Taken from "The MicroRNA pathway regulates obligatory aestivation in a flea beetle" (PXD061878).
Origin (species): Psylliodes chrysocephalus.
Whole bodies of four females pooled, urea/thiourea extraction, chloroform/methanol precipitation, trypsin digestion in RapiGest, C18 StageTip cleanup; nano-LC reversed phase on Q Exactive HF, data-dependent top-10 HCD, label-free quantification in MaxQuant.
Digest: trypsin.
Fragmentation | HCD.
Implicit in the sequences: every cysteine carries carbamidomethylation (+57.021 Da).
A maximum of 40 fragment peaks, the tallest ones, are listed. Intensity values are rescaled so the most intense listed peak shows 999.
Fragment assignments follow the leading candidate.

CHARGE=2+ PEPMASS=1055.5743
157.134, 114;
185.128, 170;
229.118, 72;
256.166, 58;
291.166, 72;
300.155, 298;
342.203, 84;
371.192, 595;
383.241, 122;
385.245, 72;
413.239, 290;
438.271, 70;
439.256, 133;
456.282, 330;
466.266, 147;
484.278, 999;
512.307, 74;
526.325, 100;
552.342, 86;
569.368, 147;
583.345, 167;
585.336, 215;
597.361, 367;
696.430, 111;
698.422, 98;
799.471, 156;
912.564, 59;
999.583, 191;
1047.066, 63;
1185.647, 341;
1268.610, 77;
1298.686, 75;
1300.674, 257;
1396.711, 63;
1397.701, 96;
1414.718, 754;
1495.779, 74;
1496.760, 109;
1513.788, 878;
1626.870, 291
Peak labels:
157.134  a2
185.128  b2
229.118  internal-DL
256.166  b3
300.155  internal-LAD
342.203  internal-DLI
371.192  b4
383.241  y3
413.239  internal-LADL
456.282  a5
466.266  b5-H2O
484.278  b5
569.368  a6
585.336  y5
597.361  b6
696.430  b7
698.422  y6
799.471  y7
999.583  y9
1047.066  p-NH3++
1185.647  y11
1300.674  y12
1396.711  y13-H2O
1397.701  y13-NH3
1414.718  y13
1495.779  y14-H2O
1496.760  y14-NH3
1513.788  y14
1626.870  b16
Sequences that fit:
1. ALADLIVNDGESLTLTTHVK | high, 99%
Modified residues: none | Theoretical neutral mass: 2109.1317 Da | Error: +1.1 ppm | Cleavages seen: 14 of 19 | Order not fixed by the main ion series: A1-L2, G10-E11, S12-L13, H18-K20